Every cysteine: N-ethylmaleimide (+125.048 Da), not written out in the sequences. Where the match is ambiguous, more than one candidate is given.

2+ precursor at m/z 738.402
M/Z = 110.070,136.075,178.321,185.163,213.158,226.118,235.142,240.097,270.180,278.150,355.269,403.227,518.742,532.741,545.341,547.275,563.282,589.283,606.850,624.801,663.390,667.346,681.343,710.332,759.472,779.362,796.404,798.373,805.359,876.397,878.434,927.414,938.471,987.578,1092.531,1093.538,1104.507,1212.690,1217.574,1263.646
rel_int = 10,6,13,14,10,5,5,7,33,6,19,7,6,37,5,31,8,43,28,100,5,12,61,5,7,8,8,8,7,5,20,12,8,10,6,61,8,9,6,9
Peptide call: LVGLPAEANGIWVH
Confidence: 0.60
Also possible: something else, probability 0.40
Neutral mass: 1474.789 Da
Labelled peaks:
110.070 Imm-H
185.163 a2
213.158 b2
270.180 b3
547.275 y10(2+)
796.404 y7
1093.538 y10
1263.646 y12

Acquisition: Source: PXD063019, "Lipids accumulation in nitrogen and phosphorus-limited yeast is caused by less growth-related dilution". Species in the dataset: Yarrowia lipolytica and Rhodotorula toruloides. Conditions of this sample: strain: IFO0880; material: cells; method: label-free data-dependent acquisition, Orbitrap Fusion Lumos. Enzymatic digestion was performed using trypsin. MS/MS fragmentation: HCD.